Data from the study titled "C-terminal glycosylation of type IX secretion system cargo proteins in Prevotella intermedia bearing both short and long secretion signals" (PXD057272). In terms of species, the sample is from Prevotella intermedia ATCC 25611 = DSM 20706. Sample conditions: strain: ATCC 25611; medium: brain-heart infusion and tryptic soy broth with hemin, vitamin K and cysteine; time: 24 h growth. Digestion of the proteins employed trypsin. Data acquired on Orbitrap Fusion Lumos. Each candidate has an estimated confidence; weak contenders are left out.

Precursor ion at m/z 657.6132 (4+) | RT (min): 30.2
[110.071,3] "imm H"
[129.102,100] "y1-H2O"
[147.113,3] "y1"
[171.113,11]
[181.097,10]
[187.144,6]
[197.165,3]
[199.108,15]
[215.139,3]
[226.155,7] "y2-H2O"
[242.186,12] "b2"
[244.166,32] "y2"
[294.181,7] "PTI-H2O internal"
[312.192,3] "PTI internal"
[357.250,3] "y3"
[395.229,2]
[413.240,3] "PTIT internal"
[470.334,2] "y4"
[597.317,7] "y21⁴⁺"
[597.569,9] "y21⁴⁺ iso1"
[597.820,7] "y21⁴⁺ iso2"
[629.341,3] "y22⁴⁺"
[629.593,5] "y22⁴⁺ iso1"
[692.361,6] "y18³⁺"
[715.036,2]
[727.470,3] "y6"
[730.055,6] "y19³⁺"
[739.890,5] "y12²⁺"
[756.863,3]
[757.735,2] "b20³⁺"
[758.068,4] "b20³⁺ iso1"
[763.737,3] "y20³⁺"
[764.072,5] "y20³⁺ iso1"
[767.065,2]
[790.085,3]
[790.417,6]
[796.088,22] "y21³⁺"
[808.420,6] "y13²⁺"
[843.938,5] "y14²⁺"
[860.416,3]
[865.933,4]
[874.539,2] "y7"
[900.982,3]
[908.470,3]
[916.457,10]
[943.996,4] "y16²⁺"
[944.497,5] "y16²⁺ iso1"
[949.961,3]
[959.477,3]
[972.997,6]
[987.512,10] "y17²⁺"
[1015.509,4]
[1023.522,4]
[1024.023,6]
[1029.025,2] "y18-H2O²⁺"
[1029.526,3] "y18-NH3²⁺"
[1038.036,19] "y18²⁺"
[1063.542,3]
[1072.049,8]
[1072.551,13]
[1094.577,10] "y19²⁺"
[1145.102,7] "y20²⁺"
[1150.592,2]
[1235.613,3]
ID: IKPTITSSLAHHESNHFKELLPK
Estimated confidence: 0.99
PTMs: none
Chemical formula: C119H191N33O34
Error: +0.2 ppm
Intensity explained: 70%
Precursor neutral mass: 2626.424 Da
Residues the ladder does not order: S8-L9, H12-H16, K18-E19